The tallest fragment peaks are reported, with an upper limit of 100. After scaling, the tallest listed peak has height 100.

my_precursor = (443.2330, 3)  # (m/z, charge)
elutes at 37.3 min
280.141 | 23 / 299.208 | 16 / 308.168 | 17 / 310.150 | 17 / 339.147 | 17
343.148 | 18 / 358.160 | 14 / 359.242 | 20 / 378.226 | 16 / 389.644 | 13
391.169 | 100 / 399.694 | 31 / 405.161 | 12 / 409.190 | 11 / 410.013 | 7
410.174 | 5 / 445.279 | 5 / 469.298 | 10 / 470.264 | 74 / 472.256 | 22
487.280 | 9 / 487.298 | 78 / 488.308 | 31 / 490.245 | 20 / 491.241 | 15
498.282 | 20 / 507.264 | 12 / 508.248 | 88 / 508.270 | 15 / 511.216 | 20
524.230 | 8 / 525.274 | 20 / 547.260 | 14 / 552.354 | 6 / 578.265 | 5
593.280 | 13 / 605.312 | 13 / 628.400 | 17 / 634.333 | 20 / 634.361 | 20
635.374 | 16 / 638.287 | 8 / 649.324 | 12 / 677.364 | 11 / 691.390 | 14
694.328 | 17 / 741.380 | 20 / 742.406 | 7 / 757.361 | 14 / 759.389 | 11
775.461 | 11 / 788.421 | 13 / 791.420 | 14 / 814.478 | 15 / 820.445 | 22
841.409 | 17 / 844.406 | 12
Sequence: EAHAVWFQALR [99%]
Mods: none
Elemental formula: C62H90N18O15
Mass error: -4.6 ppm
Matched intensity: 45%
Bonds covered: 5 of 10
Labelled peaks: 280.141 -> int AHA, 310.150 -> a3, 359.242 -> y3, 391.169 -> b4-H2O, 409.190 -> b4, 470.264 -> y4-NH3, 487.298 -> y4, 490.245 -> b5-H2O, 508.248 -> b5, 634.361 -> y5, 694.328 -> b6, 820.445 -> y6, 841.409 -> b7

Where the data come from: The sample was sourced from Caulobacter vibrioides NA1000. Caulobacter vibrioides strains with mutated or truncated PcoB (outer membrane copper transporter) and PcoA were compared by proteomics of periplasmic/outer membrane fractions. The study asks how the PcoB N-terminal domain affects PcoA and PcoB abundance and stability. Sample conditions: strain: NA1000; medium: PYE. The protein sample was treated with trypsin for digestion. Mass spectrometer: timsTOF Pro.